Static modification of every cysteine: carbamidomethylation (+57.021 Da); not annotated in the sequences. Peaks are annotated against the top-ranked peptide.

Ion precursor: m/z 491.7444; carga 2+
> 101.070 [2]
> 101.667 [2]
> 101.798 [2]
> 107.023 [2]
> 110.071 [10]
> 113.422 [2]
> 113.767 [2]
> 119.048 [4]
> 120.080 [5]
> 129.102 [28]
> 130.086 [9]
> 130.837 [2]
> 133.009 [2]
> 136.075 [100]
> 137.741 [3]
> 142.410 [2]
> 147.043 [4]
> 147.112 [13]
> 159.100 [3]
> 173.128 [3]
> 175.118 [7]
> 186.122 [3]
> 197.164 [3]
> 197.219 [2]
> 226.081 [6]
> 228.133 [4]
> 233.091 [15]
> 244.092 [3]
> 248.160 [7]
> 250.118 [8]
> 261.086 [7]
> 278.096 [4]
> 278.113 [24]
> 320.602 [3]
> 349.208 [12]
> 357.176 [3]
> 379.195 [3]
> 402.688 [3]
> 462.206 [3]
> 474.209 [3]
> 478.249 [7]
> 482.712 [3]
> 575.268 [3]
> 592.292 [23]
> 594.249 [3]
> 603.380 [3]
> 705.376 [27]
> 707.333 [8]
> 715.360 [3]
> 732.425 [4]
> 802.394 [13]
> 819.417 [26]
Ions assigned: 147.112 is y1 +K | 248.160 is y2 +T | 349.208 is y3 +T | 478.249 is y4 +E | 592.292 is y5 +N | 705.376 is y6 +I | 819.417 is y7 +N | 278.113 is b2 +YN | 129.102 is y1-H2O | 130.086 is y1-NH3 | 575.268 is y5-NH3 | 802.394 is y7-NH3 | 261.086 is b2-NH3 | 250.118 is a2 | 226.081 is int NE-H2O | 228.133 is int NI | 244.092 is int NE | 357.176 is int INE | 136.075 is imm(Y)
Peptide: YNINETTK
Match confidence: very strong
Modifications: none; Formula: C42H67N11O16; Bond coverage: 7 of 7; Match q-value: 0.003; Organism: Flavobacterium johnsoniae; Observed mass: 981.474 Da; Peptide ends: one end was not made by the enzyme; Residues the ladder does not order: none

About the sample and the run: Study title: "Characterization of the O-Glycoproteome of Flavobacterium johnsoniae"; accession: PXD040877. The sample was sourced from Flavobacterium johnsoniae UW101. Sample conditions: strain: UW101; extract: SDS-PAGE gel bands, trypsin digest. Proteins were proteolysed with trypsin. Source instrument: Orbitrap Fusion Lumos.